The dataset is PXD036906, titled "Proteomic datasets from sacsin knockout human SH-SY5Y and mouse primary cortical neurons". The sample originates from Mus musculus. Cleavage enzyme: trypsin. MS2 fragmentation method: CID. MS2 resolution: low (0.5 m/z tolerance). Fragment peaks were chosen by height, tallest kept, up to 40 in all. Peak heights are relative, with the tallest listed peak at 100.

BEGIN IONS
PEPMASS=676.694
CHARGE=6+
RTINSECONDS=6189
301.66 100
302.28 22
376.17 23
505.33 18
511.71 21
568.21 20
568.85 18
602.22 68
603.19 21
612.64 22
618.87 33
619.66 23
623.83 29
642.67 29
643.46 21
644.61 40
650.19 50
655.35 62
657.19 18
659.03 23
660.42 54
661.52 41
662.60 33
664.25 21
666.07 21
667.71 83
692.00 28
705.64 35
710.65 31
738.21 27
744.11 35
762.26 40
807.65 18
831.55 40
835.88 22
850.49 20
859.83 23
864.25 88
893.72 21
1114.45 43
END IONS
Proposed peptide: [TMT6plex]-C[Carbamidomethyl]SEGVFLLTTTPRPVIVEPLEQLDDEDGLPEK[TMT6plex] - 0.60 / none of these - 0.40
Fragment assignments: 301.66 = y3^2+ | 376.17 = y1 | 505.33 = y2 | 511.71 = b7^2+ | 568.21 = b8^2+ | 602.22 = y3 | 603.19 = y3 isotope | 623.83 = y9^2+ | 762.26 = b5